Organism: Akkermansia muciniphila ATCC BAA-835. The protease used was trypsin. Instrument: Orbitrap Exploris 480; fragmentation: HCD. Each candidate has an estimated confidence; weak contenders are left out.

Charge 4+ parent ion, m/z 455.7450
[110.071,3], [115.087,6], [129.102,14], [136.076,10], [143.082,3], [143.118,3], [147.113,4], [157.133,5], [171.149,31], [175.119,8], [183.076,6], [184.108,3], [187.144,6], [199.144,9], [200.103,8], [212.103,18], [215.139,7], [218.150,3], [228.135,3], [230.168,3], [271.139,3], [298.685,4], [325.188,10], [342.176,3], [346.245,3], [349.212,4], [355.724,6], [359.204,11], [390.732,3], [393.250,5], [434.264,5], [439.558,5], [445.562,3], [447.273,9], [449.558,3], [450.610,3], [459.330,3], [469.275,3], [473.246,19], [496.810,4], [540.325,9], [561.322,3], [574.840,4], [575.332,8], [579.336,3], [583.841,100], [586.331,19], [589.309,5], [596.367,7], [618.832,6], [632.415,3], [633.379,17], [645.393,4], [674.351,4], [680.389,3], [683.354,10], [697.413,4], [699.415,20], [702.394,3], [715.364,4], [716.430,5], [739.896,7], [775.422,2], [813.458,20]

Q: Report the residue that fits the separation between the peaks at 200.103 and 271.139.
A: gap=71.036; residue=alanine (A); residue mass=71.037

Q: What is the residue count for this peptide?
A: It contains 17 residues.

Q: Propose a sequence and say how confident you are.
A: AQAALEDYNKAADLKAK - 99%

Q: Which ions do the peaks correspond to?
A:
147.113  y(1)
218.150  y(2)
346.245  y(3)
459.330  y(4)
230.168  y(4)^2
645.393  y(6)
716.430  y(7)
561.322  y(10)^2
618.832  y(11)^2
683.354  y(12)^2
739.896  y(13)^2
775.422  y(14)^2
200.103  b(2)
271.139  b(3)
342.176  b(4)
129.102  y(1)-H2O
674.351  y(12)-H2O^2
183.076  b(2)-NH3
136.076  imm Y

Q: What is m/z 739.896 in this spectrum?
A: m/z 739.896 represents y(13)^2, namely the last 13 residues (LEDYNKAADLKAK), charge 2+.

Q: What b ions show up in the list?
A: b2, b3 and b4.

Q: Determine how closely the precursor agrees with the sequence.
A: The m/z should be 455.7442 in theory, so the error is +1.8 ppm.